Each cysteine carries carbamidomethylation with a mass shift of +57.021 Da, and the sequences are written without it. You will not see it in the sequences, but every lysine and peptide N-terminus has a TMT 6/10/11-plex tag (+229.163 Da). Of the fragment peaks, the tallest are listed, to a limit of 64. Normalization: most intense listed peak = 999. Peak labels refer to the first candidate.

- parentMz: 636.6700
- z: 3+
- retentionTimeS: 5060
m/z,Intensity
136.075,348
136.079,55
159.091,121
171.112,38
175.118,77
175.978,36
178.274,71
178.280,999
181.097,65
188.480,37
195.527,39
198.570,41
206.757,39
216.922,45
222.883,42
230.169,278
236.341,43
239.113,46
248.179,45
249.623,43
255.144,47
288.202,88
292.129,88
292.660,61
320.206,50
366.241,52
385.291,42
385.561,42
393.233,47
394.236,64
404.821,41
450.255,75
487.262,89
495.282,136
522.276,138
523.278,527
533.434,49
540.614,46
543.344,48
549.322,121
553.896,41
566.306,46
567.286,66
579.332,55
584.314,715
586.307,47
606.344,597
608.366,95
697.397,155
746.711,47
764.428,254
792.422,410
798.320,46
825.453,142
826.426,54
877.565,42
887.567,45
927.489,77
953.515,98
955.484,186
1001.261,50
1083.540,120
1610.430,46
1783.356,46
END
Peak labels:
136.08  immonium Y
159.09  immonium W
175.12  y1
230.17  cleaved tag
255.14  y2-NH3
292.13  internal YQ
292.66  y6^2
450.26  b2
487.26  y5
549.32  b3
566.31  y6-H2O
567.29  y6-NH3
584.31  y6
606.34  b4
697.40  y7
764.43  a5
792.42  b5
825.45  y8
927.49  a6
953.52  y9
955.48  b6
1083.54  b7
Match: GYVGWYQQLPGTGPR (98%)
Mods: only the fixed ones
Monoisotopic mass: 1906.9893 Da
Mass error: -0.6 ppm
Matched intensity: 53%
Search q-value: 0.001

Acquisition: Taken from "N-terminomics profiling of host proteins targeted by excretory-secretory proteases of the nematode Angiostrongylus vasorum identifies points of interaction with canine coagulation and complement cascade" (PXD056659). The study covers Canis lupus familiaris and Angiostrongylus vasorum. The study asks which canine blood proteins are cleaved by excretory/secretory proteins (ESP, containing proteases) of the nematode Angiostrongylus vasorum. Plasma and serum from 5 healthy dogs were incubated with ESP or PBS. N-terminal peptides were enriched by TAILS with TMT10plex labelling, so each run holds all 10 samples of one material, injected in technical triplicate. Experimental condition: material: serum; health: healthy; tmt channels: Angiostrongylus vasorum ESP-treated and PBS control, 5 dogs each; extract: post-polymer N-terminal peptides (TAILS). Protein digestion was performed with trypsin. Run on Orbitrap Fusion Lumos, fragmented with HCD.